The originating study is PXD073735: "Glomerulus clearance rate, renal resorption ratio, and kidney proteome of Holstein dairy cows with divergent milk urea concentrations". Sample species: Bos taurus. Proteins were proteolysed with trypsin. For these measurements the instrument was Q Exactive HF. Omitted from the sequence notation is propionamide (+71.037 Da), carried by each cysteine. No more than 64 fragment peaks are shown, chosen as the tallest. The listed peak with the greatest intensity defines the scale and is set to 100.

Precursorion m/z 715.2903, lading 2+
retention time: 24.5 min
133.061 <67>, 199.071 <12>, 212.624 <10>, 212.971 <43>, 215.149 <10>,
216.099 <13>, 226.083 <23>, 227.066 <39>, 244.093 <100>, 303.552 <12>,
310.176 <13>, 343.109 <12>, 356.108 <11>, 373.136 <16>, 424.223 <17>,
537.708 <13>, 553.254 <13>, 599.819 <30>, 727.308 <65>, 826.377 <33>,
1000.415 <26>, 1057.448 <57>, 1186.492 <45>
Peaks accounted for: {"310.176": "y2", "424.223": "y3", "553.254": "y4", "727.308": "y5", "826.377": "y6", "1000.415": "y7", "1057.448": "y8", "1186.492": "y9", "244.093": "b2", "373.136": "b3", "226.083": "b2-H2O", "227.066": "b2-NH3", "356.108": "b3-NH3", "216.099": "a2"}
Leading candidate: DQEGCVCENYK (near certain)
PTMs: only the fixed ones
Molecular formula: C57H88N16O23S2
Observed mass: 1428.566 Da
Peptide ends: one end was not made by the enzyme
Order not fixed by the main ion series: D1-Q2, Y10-K11